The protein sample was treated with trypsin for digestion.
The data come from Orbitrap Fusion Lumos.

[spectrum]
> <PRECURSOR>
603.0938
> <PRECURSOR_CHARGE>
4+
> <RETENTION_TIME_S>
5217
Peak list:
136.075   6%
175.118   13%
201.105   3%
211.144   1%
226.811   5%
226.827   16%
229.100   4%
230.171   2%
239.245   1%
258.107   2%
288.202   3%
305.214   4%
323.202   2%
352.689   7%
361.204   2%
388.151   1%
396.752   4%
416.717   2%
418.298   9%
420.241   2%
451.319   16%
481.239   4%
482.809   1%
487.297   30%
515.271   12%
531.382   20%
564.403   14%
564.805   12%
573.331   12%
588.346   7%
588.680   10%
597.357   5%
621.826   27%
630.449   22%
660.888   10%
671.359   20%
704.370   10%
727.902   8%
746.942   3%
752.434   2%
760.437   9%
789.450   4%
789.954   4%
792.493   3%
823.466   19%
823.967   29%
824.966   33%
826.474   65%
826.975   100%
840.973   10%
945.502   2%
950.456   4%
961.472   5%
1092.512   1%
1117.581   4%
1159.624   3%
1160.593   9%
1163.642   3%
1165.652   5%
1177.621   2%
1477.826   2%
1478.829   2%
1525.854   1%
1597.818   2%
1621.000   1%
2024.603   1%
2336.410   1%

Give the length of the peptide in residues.
15 amino acid residues.

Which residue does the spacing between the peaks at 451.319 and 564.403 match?
A gap of 113.084 fits leucine or isoleucine (L/I), residue mass 113.084.

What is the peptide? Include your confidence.
[TMTpro]-DVLMEHVNVLYPMLK[TMTpro] (99%)

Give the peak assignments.
imm. Y = 136.075, tag ion = 305.214, y4^2+ = 396.752, b1 = 420.241, y1 = 451.319, b6^2+ = 515.271, y2 = 564.403, b7^2+ = 564.805, b8^2+ = 621.826, b9^2+ = 671.359, b10^2+ = 727.902, y4 = 792.493, y11^2+ = 823.967

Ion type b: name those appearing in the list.
b1, b6, b7, b8, b9 and b10.